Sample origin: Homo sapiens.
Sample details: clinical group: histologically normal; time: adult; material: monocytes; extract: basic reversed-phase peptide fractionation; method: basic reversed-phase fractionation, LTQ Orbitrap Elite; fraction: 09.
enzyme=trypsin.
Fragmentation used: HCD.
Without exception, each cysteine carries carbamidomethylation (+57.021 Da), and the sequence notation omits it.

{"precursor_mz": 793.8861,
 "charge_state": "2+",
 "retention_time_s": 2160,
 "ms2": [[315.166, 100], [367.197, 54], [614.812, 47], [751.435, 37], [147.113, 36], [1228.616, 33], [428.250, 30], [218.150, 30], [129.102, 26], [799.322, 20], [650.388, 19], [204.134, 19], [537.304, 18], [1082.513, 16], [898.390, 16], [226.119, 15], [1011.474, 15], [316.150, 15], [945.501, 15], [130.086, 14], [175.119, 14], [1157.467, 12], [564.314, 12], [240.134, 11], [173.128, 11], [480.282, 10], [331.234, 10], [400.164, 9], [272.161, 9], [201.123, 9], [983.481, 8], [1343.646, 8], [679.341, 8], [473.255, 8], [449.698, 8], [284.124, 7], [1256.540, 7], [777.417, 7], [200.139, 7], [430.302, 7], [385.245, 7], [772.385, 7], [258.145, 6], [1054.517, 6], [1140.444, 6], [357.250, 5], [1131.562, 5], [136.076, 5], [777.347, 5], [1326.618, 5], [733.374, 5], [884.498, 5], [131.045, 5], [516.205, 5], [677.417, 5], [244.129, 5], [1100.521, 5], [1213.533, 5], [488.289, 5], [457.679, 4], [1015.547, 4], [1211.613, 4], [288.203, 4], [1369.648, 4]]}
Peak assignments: 129.10 y1-18; 130.09 y1-17; 131.05 b1; 147.11 y1; 200.14 y2-18; 201.12 y2-17; 218.15 y2; 226.12 b2-18; 244.13 b2; 284.12 DPA internal; 331.23 y3; 430.30 y4; 473.26 y8^2; 516.21 DERD internal; 614.81 y11^2; 945.50 y8; 1131.56 y10; 1140.44 b10-17; 1157.47 b10; 1228.62 y11; 1256.54 b11; 1326.62 y12-17; 1343.65 y12
Candidate peptides:
1. [Carbamyl]-SLDPADERDDVLAK, probability 99%
Monoisotopic mass: 1585.7584 Da; Precursor mass error: -0.5 ppm; Bond coverage: 9 of 13; Species: Homo sapiens; Observed mass: 1585.758 Da; Residues the ladder does not order: A5-D6, E7-D10